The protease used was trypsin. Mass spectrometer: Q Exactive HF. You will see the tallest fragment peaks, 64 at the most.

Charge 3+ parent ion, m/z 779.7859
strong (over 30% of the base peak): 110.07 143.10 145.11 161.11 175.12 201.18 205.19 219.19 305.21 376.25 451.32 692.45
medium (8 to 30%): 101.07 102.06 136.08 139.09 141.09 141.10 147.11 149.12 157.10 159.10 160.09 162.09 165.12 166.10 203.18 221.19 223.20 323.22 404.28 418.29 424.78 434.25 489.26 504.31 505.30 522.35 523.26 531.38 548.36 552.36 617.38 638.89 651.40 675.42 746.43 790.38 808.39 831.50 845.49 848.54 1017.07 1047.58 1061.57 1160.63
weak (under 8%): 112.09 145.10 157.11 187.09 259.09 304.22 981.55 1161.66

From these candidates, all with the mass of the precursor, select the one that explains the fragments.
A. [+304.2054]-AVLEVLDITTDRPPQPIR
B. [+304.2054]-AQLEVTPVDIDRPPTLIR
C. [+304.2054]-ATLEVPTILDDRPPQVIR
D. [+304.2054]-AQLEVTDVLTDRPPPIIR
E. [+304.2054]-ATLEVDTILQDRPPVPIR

Choice D ([+304.2054]-AQLEVTDVLTDRPPPIIR).

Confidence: very strong
Fragment assignments: y_1 175.12; b_1 376.25; y_6 692.45; intact tag 305.21; b_2 504.31; b_7 1061.57; b_4 746.43; y_7^2+ 424.78; b_16-NH3^2+ 1017.07; y_11^2+ 638.89; immonium Q 101.07; b_3 617.38; immonium E 102.06; y_9-NH3 1047.58; b_8 1160.63; y_6-NH3 675.42; b_5 845.49; y_7 848.54; immonium R-NH3 112.09; y_1-H2O 157.11; y_17^2+ 981.55